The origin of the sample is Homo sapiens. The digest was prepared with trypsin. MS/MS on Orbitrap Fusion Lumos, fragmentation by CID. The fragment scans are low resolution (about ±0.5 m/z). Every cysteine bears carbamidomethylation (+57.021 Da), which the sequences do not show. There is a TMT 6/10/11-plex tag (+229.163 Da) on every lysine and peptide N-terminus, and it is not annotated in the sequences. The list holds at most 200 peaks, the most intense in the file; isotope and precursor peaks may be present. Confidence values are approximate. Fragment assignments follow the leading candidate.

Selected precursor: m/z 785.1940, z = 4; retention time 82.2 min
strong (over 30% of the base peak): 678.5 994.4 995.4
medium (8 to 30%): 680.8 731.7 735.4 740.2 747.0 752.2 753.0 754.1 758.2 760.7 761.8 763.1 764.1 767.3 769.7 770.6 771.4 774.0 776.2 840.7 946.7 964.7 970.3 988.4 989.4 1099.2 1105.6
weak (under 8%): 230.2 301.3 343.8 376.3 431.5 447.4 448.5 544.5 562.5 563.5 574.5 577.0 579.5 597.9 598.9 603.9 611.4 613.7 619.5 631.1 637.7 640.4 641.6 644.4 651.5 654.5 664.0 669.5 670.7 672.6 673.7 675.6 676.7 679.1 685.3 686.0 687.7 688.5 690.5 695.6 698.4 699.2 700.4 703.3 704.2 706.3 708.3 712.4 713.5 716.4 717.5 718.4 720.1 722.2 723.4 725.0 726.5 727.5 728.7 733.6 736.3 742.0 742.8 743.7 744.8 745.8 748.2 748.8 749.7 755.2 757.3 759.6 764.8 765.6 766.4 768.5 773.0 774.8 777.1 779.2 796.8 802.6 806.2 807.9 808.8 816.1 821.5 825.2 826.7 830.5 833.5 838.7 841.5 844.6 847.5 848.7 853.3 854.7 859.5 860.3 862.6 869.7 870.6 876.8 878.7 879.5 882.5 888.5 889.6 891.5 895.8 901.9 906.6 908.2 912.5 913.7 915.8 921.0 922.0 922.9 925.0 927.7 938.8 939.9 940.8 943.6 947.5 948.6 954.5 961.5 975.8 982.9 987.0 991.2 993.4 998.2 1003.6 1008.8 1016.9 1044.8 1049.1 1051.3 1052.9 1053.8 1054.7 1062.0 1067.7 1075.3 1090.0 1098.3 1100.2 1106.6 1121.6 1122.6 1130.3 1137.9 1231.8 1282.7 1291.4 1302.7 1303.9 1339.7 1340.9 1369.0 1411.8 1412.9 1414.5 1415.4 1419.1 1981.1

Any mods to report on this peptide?
No, none.

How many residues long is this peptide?
Length: 21 residues.

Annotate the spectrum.
y1 = 376.3, y4 = 619.5, y6 = 847.5, y8 = 1003.6, y9++ = 680.8, y11++ = 774.0, y13+++ = 678.5, b1 = 301.3, b8 = 1105.6, b17+++ = 840.7, a5 = 735.4, b14+++ or b9++ = 731.7, y7 or y20+++ = 946.7, b8 iso1 = 1106.6

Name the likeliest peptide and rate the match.
AVYISVQDKEGEKGVNNGGEK
ID confidence: secure, 99%

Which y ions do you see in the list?
y1, y4, y6, y8, y9, y11 and y13.

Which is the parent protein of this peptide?
Protein PBDC1 (PBDC1, Q9BVG4), residues 157 to 177.